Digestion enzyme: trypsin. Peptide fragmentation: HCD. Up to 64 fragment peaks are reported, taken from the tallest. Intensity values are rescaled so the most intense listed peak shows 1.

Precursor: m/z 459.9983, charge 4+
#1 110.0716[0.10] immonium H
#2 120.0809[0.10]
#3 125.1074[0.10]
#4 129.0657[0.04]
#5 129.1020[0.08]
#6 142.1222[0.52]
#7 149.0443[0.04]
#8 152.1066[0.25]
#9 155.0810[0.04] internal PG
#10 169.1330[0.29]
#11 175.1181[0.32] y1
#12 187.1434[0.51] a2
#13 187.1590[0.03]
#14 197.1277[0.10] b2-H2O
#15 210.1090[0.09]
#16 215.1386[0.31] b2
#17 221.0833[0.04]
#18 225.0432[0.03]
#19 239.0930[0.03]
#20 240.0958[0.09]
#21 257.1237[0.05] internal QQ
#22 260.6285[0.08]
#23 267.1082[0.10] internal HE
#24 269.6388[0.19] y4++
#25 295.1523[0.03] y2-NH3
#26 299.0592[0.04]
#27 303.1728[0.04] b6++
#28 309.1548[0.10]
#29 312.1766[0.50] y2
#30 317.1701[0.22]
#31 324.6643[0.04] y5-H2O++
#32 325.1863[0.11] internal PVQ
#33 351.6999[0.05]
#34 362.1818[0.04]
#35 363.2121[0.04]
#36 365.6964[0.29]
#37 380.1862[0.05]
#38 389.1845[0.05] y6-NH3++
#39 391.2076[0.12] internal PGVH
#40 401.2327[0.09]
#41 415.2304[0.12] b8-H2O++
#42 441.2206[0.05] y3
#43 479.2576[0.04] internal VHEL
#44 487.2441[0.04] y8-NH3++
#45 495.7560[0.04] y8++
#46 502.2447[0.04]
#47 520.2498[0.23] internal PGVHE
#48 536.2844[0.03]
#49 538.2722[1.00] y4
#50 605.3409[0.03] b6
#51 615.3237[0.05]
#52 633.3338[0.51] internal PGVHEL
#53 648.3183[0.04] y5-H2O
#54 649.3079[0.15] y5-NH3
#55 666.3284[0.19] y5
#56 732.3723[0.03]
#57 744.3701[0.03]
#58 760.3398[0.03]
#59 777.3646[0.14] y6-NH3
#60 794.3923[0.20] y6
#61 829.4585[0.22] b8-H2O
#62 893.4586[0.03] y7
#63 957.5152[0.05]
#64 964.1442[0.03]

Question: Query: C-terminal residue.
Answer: R (arginine).

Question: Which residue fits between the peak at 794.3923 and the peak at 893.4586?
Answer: The peaks are 99.0663 apart, matching valine (V) with residue mass 99.0684.

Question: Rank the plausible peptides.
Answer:
  LTPGVHELPVQQPEHR [secure]